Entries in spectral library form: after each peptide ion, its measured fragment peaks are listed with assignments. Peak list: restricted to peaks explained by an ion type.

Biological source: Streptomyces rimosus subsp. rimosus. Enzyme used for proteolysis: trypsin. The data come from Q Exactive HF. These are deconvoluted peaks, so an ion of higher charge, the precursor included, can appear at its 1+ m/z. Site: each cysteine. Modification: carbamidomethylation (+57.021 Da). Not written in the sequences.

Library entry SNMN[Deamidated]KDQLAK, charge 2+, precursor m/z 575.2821
84.045	0.10 imm. Q-NH3
84.082	0.66 imm. K-NH3
86.097	0.84 imm. L/I
87.056	0.06 imm. N
101.071	0.06 imm. Q
101.108	0.05 imm. K
104.053	0.32 imm. M
129.103	1.00 y1-H2O
130.087	0.31 y1-NH3
147.113	0.67 y1
174.088	0.07 a2
185.056	0.07 b2-NH3
200.140	0.10 y2-H2O
202.083	0.52 b2
218.150	0.44 y2
331.235	0.06 y3
409.227	0.05 y7²⁺
459.294	0.06 y4
474.747	0.08 y8²⁺
531.767	0.08 y9²⁺
566.775	0.10 precursor-NH3²⁺
702.417	0.09 y6
817.438	0.26 y7
819.329	0.10 b7
930.474	0.07 y8-H2O
948.479	0.23 y8
Conf.: almost certain, 99%

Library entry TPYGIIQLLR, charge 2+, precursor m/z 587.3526
136.076	0.33 imm. Y
158.092	0.03 y1-NH3
171.113	0.27 a2
175.120	0.27 y1
199.108	0.20 b2
199.182	0.04 II-CO internal
221.092	0.02 YG internal
227.176	0.03 II internal
233.129	0.23 PY-CO internal
242.150	0.02 IQ internal
261.124	0.10 PY internal
288.203	0.08 y2
318.146	0.10 PYG internal
334.177	0.02 a3
344.158	0.06 b3-H2O
362.173	0.04 b3
401.287	0.05 y3
419.195	0.11 b4
431.231	0.05 PYGI internal
504.286	0.04 a5
529.349	0.17 y4
532.279	0.02 b5
642.431	0.48 y5
755.517	0.16 y6
773.430	0.02 b7
812.537	1.00 y7
975.601	0.84 y8
1072.655	0.37 y9
Conf.: almost certain, 99%

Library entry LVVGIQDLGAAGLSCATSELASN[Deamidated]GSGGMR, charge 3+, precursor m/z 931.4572
213.160	0.21 b2
330.166	0.06 SEL internal
369.249	0.11 b4
420.202	0.09 y4
482.333	0.07 b5
507.236	0.11 y5
564.256	0.66 y6
679.283	0.43 y7
725.420	0.08 b7
766.315	1.00 y8
819.340	0.08 y9-H2O
837.352	0.85 y9
838.502	0.08 b8
950.436	0.57 y10
966.566	0.17 b10
1037.608	0.15 b11
1079.480	0.26 y11
1094.625	0.40 b12
1166.513	0.39 y12
1207.713	0.19 b13
1267.559	0.30 y13
1498.630	0.08 y15
1585.665	0.09 y16
Conf.: almost certain, 99%